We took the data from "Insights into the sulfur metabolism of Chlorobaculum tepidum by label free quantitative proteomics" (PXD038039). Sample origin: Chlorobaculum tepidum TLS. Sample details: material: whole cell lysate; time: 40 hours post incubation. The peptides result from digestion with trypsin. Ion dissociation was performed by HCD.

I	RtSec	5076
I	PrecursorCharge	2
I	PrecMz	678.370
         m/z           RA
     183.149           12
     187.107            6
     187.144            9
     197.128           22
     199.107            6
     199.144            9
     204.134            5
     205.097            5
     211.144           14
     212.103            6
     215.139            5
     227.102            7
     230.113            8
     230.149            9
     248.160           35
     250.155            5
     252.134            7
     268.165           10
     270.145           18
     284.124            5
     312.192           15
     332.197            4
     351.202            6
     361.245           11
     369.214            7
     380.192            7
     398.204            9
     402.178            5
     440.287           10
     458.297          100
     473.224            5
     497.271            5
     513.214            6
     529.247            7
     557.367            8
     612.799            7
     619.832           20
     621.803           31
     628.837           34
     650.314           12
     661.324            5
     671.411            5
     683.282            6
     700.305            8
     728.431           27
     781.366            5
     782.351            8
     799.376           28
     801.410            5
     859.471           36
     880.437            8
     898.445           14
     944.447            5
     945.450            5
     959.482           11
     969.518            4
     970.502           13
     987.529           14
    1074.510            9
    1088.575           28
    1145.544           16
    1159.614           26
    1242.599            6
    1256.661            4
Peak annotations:
y4	458.297
y8	859.471
y2	248.160
y12^2	628.837
y10	1088.575
b8	799.376
y7	728.431
y11	1159.614
b2	197.128
y12-18^2	619.832
internal-PAT	270.145
internal-PLT	312.192
internal-PL	211.144
b9	898.445
y9	987.529
y9-17	970.502
internal-PL-28	183.149
y3	361.245
b3	268.165
y4-18	440.287
y2-18	230.149
internal-LT-28	187.144
internal-PATQ	398.204
internal-TQ	230.113
b9-18	880.437
y5	557.367
b8-17	782.351
internal-PAT-18	252.134
b4	369.214
internal-PATQM	529.247
internal-TQ-18	212.103
b4-18	351.202
b5	497.271
internal-MGNV	402.178
b3-18	250.155
internal-LT	215.139
y6	671.411
b8-18	781.366
y12	1256.661
y9-18	969.518
Best hit: VPATQMGNVPLTK
Assignment confidence: 0.99
Mods: none
Molecular formula: C59H102N16O18S
Theoretical neutral mass: 1354.7279 Da
Matched intensity: 76%
Bonds covered: 11 of 12
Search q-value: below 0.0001
Measured neutral mass: 1354.725 Da
Order not fixed by the main ion series: T12-K13